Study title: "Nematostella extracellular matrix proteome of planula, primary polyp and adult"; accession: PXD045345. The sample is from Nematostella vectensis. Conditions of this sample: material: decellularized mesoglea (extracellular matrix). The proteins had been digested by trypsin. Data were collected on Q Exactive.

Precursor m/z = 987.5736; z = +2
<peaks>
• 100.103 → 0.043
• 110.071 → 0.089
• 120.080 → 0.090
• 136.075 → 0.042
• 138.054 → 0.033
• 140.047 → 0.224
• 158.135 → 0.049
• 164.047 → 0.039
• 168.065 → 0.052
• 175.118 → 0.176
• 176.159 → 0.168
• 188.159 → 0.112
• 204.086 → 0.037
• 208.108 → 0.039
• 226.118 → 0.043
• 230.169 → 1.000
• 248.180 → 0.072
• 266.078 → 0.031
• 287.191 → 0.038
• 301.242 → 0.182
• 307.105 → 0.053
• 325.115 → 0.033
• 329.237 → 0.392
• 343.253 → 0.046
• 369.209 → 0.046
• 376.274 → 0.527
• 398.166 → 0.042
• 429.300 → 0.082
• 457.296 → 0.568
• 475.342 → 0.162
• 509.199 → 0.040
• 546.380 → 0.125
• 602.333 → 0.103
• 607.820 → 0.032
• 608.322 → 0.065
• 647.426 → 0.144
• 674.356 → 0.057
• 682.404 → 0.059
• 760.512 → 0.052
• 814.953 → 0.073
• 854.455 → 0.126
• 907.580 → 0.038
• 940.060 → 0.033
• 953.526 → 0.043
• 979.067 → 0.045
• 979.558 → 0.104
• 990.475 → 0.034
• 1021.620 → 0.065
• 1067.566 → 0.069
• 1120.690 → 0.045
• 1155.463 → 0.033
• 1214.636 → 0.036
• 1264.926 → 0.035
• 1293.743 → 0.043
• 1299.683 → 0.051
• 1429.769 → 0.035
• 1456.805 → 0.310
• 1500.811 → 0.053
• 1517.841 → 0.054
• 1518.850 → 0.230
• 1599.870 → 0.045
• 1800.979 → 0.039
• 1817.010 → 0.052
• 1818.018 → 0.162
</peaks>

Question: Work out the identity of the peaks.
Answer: y_1 (376.27), y_2 (475.34), y_3 (546.38), y_4 (647.43), y_5 (760.51), y_6 (907.58), y_7 (1021.62), y_8 (1120.69), y_12 (1517.84), b_1 (329.24), b_2 (457.30), b_4 (682.40), b_6 (854.46), b_7 (953.53), b_8 (1067.57), b_9 (1214.64), y_12-NH3 (1500.81), a_1 (301.24), a_2 (429.30), prec-NH3^2 (979.07), internal-QP (226.12), internal-PQGD (398.17), immonium F (120.08), whole tag (230.17)

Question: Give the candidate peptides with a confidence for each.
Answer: [TMT6plex]-VQPQGDVNFLTAVK[TMT6plex] (prob. 0.99)

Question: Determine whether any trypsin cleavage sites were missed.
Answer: Zero.

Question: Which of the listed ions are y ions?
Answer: y1, y2, y3, y4, y5, y6, y7, y8 and y12.

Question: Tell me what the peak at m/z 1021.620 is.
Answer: Ion: y_7. m/z: 1021.620. Corresponds to the last 7 residues (NFLTAVK), charge 1+.

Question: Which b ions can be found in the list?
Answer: b1, b2, b4, b6, b7, b8 and b9.